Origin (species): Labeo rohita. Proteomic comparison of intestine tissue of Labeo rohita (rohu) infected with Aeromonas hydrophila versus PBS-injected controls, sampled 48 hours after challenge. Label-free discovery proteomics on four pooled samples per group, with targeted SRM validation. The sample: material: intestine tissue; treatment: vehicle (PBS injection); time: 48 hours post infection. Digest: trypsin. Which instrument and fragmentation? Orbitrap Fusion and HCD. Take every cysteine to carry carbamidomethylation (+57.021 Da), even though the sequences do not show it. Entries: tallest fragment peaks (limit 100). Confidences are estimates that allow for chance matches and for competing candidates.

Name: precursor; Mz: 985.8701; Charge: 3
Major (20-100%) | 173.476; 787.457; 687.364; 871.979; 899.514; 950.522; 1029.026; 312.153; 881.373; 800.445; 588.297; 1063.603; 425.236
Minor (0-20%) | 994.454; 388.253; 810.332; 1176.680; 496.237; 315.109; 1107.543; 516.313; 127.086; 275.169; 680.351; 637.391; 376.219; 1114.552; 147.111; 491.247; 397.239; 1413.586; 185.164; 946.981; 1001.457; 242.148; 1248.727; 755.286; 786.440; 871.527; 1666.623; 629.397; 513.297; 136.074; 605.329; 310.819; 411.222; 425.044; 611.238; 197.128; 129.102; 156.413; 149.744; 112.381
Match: IVPVDIYVPGCPPTAEALLYGTLQLQK (prob. 99%)
Modified residues: only the fixed ones; Calculated monoisotopic mass: 2954.5827 Da; Error: +1.9 ppm; Explained intensity: 64%; Bond coverage: 13 of 26; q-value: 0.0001; From protein: NADH dehydrogenase [ubiquinone] iron-sulfur protein 7, mitochondrial (ROHU_036145, A0A498NJ99); Protein positions: 490-516; Protein's organism: Labeo rohita; Observed mass: 2954.588 Da; Stretches of unproven order: I1-I6, P9-C11, P12-A17, G21-T22
Matched peaks: 129.102 (y1-H2O), 136.074 (imm(Y)), 147.111 (y1), 185.164 (a2), 197.128 (internal-VP), 242.148 (internal-LQ), 275.169 (y2), 312.153 (internal-PVD), 315.109 (internal-PGC), 376.219 (internal-IYV), 388.253 (y3), 411.222 (internal-VPVD), 425.236 (internal-PVDI), 491.247 (internal-VDIY), 496.237 (internal-PPTAE), 516.313 (y4), 588.297 (internal-PVDIY), 629.397 (y5), 637.391 (b6), 687.364 (internal-PVDIYV), 787.457 (y7), 800.445 (b7), 871.979 (y16²⁺), 899.514 (b8), 950.522 (y8), 1029.026 (y19²⁺), 1063.603 (y9), 1176.680 (y10)